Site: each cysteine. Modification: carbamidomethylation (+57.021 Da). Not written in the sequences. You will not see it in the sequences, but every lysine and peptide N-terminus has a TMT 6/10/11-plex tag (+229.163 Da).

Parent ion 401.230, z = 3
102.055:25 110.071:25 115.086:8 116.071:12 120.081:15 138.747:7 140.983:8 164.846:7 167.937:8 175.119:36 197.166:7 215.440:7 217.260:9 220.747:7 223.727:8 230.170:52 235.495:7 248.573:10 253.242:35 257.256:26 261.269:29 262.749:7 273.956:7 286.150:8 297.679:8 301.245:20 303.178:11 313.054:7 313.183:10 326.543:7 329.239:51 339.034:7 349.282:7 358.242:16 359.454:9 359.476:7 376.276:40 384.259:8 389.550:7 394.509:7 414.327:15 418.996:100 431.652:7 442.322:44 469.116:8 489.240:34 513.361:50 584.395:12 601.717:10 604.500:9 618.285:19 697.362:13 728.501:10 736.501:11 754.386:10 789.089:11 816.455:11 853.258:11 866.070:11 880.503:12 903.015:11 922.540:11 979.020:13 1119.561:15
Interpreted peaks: 102.055 = imm(E), 175.119 = y1, 230.170 = tag ion, 286.150 = y2-NH3, 301.245 = a1, 303.178 = y2, 329.239 = b1, 414.327 = a2, 442.322 = b2, 489.240 = y4, 513.361 = b3, 584.395 = b4, 618.285 = y5
Proposed sequence: VIAAEGEQR - possible; alternatively VLAAEGEQR - possible
The sequence fits with Ile and with Leu.
Measured neutral mass: 1200.668 Da

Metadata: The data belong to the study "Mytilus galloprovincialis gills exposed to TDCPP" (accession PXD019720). Sample origin: Mytilus galloprovincialis. Sample details: run type: fraction series; material: gills; mixed conditions: control, solvent control (acetone) and TDCPP 10 µg/L at 7 and 28 days; extract: high pH reversed-phase peptide fraction; fraction: fraction 2. Proteins were proteolysed with trypsin. The spectra were recorded on LTQ Orbitrap Elite.